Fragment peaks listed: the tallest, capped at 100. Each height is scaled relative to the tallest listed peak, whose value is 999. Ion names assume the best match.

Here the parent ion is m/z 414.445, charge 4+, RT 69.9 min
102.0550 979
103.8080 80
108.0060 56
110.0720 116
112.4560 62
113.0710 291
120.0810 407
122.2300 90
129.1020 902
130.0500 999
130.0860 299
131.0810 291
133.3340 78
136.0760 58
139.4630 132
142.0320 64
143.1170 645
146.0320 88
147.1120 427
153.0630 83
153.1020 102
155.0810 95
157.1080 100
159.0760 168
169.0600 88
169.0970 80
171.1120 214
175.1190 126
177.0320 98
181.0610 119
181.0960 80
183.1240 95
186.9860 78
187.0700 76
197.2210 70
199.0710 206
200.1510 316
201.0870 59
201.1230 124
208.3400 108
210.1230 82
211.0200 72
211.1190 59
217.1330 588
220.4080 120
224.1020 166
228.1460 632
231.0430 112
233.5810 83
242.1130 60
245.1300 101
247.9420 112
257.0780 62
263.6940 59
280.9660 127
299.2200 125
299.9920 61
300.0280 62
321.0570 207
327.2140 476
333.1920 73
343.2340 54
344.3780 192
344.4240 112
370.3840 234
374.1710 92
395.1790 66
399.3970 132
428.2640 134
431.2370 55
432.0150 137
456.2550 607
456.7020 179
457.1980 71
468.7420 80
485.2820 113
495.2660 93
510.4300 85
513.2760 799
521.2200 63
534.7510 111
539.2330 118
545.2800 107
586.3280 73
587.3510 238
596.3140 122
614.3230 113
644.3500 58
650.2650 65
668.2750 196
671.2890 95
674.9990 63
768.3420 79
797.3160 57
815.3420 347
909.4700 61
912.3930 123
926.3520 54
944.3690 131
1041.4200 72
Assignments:
mz,ion
102.0550,E immonium
120.0810,F immonium
129.1020,y1-H2O
130.0860,y1-NH3
147.1120,y1
200.1510,a2
211.1190,b2-NH3
228.1460,b2
299.2200,a3
327.2140,b3
374.1710,internal PFE
456.2550,b4
485.2820,a5
495.2660,b5-H2O
513.2760,b5
521.2200,y6^2
586.3280,a6
596.3140,b6-H2O
614.3230,b6
650.2650,y3-H2O
668.2750,y3
797.3160,y4
944.3690,y5
1041.4200,y6
Best candidate: RAVEGTPFEC(+305.07)LK [probable, 90%]
Chemical formula: C69H111N19O24S2
Share of listed intensity explained: 41%
Bonds covered: 9 of 11
Neutral mass: 1653.751 Da
Order not fixed by the main ion series: R1-A2, C10-L11

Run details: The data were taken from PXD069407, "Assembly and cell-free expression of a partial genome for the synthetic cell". The sample: material: cell-free expression reaction (PURE system); time: 16 h at 37 °C; extract: tryptic digest. Digestion enzyme: trypsin. Mass spectrometer: Q Exactive.